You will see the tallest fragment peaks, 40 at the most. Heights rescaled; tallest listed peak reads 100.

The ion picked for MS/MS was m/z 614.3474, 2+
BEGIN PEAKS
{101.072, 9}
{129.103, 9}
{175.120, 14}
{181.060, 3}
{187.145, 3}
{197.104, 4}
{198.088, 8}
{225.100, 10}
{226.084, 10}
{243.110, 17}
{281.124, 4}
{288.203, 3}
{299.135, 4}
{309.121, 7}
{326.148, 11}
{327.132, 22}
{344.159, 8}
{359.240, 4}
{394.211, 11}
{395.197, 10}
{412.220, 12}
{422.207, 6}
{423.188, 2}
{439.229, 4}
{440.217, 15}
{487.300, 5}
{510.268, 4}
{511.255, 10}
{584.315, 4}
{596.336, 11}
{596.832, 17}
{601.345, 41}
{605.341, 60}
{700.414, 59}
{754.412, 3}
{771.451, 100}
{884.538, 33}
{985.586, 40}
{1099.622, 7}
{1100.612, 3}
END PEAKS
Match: QNTLAVNQAIR
Estimated probability: 99%
Mods: none | Monoisotopic mass: 1226.6731 Da | Error: +5.8 ppm | Bond coverage: 10 of 10 | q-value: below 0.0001 | Protein match: Methyl-accepting chemotaxis protein (DEACI_0123, A0A8S0XUJ7) | Protein positions: 333-343 | Taxon: Acididesulfobacillus acetoxydans | Observed mass: 1226.680 Da | Order not fixed by the main ion series: none
Fragment ions: [(101.072, "a(1)"), (175.120, "y(1)"), (225.100, "b(2)-18"), (226.084, "b(2)-17"), (243.110, "b(2)"), (288.203, "y(2)"), (326.148, "b(3)-18"), (327.132, "b(3)-17"), (344.159, "b(3)"), (359.240, "y(3)"), (439.229, "b(4)-18"), (440.217, "b(4)-17"), (487.300, "y(4)"), (510.268, "b(5)-18"), (511.255, "b(5)-17"), (584.315, "y(5)-17"), (601.345, "y(5)"), (605.341, "precursor-18(2+)"), (700.414, "y(6)"), (771.451, "y(7)"), (884.538, "y(8)"), (985.586, "y(9)"), (1099.622, "y(10)")]

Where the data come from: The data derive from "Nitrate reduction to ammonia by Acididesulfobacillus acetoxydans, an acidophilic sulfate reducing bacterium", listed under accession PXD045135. The sample is from Acididesulfobacillus acetoxydans. Sample conditions: strain: DSM 29876; material: cells; medium: anoxic basal medium with glycerol and yeast extract; time: mid-exponential phase; treatment: nitrate as electron acceptor (20 mM nitrate). Cleavage enzyme: trypsin. Data were collected with HCD fragmentation on Orbitrap Exploris 480.